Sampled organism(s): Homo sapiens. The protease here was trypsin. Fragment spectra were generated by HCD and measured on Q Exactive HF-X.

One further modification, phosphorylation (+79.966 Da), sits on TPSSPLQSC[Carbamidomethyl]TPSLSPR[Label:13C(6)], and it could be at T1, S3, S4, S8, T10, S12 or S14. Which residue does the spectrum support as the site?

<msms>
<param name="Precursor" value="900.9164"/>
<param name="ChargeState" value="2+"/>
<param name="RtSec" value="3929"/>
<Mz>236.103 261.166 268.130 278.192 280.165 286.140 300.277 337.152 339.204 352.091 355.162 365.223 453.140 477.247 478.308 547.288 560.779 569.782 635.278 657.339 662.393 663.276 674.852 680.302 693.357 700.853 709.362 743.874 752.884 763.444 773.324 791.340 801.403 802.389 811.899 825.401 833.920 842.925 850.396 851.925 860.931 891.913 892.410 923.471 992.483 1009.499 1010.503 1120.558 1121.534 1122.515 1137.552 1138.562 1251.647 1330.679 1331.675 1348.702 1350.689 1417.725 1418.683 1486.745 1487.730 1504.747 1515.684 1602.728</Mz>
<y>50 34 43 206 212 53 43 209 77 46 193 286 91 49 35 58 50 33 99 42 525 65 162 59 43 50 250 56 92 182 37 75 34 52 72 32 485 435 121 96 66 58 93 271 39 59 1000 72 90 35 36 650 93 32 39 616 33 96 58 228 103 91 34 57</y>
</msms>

Modification site S4, peptide TPSS[Phospho]PLQSC[Carbamidomethyl]TPSLSPR[Label:13C(6)]. b3+ at 286.140 and y13+ at 1515.684: consistent with S4, not with S3. The signal assigned to b3+ at 286.140, y15++ at 850.396 and y14+ at 1602.728 is compatible with S4 and not with T1. A fit to y9+ at 1010.503, y10+ at 1138.562 and y12+ at 1348.702 is obtained with S4 and not with S8.

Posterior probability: 99%
Ions assigned: 1010.503 y9+, 1138.562 y10+, 1348.702 y12+, 662.393 y6+, 365.223 y3+, 923.471 y8+, 709.362 y13-H3PO4++, 278.192 y2+, 355.162 b4-H3PO4+, 763.444 y7+, 674.852 y12++, 850.396 y15++, 635.278 a6+, 1417.725 y13-H3PO4+, 851.925 prec-H3PO4++, 1251.647 y11+, 892.410 prec-NH3++, 752.884 y14-H3PO4++, 453.140 b4+, 1504.747 y14-H3PO4+, 1121.534 y10-NH3+, 339.204 int(PLQ), 791.340 b7+, 1120.558 y10-H2O+, 663.276 b6+, 891.913 prec-H2O++, 1602.728 y14+, 286.140 b3+, 560.779 y10-H2O++, 352.091 int(PSS[Phospho]), 268.130 b3-H2O+, 693.357 b7-H3PO4+, 992.483 y9-H2O+, 1331.675 y12-NH3+, 773.324 b7-H2O+, 478.308 y4+, 1515.684 y13+, 261.166 y2-NH3+, 801.403 y15-H3PO4++, 569.782 y10++, 1330.679 y12-H2O+